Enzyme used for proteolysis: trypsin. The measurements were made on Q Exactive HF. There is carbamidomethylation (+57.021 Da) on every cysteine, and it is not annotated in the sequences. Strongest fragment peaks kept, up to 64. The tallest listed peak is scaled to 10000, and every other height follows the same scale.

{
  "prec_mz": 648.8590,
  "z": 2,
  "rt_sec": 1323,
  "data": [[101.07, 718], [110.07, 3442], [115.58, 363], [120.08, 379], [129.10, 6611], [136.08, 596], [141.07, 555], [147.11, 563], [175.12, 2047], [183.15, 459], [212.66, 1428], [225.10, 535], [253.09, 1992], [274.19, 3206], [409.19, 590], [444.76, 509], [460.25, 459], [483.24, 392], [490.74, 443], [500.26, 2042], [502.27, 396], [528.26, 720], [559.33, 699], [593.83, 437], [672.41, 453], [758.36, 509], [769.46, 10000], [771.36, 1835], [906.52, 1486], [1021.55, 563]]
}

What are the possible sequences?
FKDHPLVGEVR 0.98

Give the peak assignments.
- y7, 769.46
- imm. H, 110.07
- y2, 274.19
- y1, 175.12
- a4, 500.26
- internal DH, 253.09
- y8, 906.52
- b4, 528.26
- y5, 559.33
- y9, 1021.55
- internal DH-CO, 225.10
- y8-H2O^2, 444.76
- y4, 460.25
- y6, 672.41
- y9-H2O^2, 502.27
- imm. F, 120.08

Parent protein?
Putrescine aminotransferase (SAMN04488557_1909, A0A1I7NF51, Hyphomicrobium facile), residues 366 to 376 (other genes whose proteins hold it: 1).

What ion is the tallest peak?
m/z 769.46 is labelled y7, which refers to the last 7 residues (PLVGEVR), charge 1+.

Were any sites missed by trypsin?
The sequence shows 1: after K2.